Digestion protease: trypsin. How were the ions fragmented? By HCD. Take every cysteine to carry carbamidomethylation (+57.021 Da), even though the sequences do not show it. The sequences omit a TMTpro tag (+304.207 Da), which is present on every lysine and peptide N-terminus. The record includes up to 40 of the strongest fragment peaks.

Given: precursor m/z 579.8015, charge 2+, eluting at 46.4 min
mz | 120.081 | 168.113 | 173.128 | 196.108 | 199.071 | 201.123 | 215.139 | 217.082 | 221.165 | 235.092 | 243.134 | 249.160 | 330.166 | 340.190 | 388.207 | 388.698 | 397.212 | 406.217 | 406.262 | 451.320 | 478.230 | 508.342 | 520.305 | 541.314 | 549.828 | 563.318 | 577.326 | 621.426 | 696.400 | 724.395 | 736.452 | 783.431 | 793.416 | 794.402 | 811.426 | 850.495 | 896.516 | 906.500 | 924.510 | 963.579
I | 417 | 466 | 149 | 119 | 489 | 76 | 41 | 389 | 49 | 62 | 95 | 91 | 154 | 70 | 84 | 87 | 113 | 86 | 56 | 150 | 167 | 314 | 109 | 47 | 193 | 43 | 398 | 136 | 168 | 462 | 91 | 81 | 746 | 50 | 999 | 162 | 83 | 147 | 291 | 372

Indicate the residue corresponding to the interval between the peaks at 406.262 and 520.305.
The interval measures 114.043 and matches asparagine (N), residue mass 114.043.

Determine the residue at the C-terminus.
S, that is, serine.

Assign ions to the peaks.
y(2) at 235.092 | b(1) at 406.262 | b(2) at 520.305 | b(3) at 577.326 | b(4) at 724.395 | b(5) at 811.426 | b(6) at 924.510 | y(2)-18 at 217.082 | y(3)-18 at 330.166 | b(5)-18 at 793.416 | b(5)-17 at 794.402 | b(6)-18 at 906.500 | a(4) at 696.400 | a(5) at 783.431 | a(6) at 896.516 | SL-28 internal at 173.128 | SL internal at 201.123 | LE-28 internal at 215.139 | LE internal at 243.134 | imm. F at 120.081

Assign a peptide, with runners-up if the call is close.
TNGFSLES
Est. probability: 0.99

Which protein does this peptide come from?
Calpain-1 catalytic subunit (Capn1, O35350), residues 581 to 588.

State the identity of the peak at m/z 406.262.
m/z: 406.262 | Ion: b(1) | Description: the first residue (T), charge 1+

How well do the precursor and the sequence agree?
Calculation gives m/z 579.8017, hence an error of -0.4 ppm.

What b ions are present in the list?
b1, b2, b3, b4, b5 and b6.